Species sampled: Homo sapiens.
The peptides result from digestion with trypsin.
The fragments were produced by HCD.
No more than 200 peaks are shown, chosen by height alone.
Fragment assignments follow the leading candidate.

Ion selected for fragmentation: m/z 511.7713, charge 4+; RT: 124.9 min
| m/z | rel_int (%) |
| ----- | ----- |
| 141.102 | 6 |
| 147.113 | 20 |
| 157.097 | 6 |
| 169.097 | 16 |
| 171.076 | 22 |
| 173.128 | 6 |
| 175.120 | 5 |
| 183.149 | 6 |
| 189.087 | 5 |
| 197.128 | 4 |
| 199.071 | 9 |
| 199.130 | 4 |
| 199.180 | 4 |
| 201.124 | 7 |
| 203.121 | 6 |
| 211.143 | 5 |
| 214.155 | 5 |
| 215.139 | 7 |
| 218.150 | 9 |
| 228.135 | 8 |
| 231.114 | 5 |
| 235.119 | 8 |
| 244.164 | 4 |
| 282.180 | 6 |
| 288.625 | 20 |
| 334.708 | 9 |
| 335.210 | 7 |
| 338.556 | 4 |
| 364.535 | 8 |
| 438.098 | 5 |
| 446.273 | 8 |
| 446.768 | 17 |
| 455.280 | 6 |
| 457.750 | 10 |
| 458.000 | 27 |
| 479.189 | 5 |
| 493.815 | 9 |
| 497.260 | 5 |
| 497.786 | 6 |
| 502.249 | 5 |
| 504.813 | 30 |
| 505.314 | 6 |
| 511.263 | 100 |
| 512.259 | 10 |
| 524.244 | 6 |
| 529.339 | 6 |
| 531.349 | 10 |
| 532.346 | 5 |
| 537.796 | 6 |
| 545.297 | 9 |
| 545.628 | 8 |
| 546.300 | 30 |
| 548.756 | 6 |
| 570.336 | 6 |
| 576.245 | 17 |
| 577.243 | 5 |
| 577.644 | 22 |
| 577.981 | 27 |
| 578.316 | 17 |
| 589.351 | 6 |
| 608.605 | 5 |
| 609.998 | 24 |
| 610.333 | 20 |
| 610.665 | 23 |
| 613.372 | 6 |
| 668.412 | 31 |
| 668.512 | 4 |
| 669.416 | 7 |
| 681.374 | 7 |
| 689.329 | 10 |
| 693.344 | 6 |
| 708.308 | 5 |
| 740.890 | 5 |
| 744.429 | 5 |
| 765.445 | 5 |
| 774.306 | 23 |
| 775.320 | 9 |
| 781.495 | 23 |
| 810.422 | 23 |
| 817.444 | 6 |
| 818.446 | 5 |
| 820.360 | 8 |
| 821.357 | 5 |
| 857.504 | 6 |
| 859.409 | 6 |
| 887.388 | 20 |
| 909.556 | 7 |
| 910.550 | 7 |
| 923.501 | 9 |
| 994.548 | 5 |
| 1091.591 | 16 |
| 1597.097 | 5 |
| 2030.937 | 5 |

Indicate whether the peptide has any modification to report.
Nope.

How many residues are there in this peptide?
It contains 18 residues.

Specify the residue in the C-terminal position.
Lysine (K)

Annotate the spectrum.
147.113 (y1); 218.150 (y2); 531.349 (y5); 668.412 (y6); 334.708 (y6++); 781.495 (y7); 909.556 (y8); 455.280 (y8++); 504.813 (y9++); 570.336 (y10++); 817.444 (y14++); 545.297 (y14+++); 577.644 (y15+++); 609.998 (y16+++); 457.750 (y16++++); 201.124 (y2-NH3); 446.273 (y8-H2O++); 446.768 (y8-NH3++); 199.071 (b2-H2O); 774.306 (b7-H2O); 887.388 (b8-H2O); 189.087 (a2); 479.189 (int PHED); 576.245 (int PPHED); 689.329 (int PPHEDL); 335.210 (y6++ 13C); 505.314 (y9++ 13C); 545.628 (y14+++ 13C); 577.243 (int PPHED 13C); 577.981 (y15+++ 13C); 578.316 (y15+++ 13C2); 610.333 (y16+++ 13C); 610.665 (y16+++ 13C2); 669.416 (y6 13C)

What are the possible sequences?
ESPPHEDLMVQIHSILAK, 99%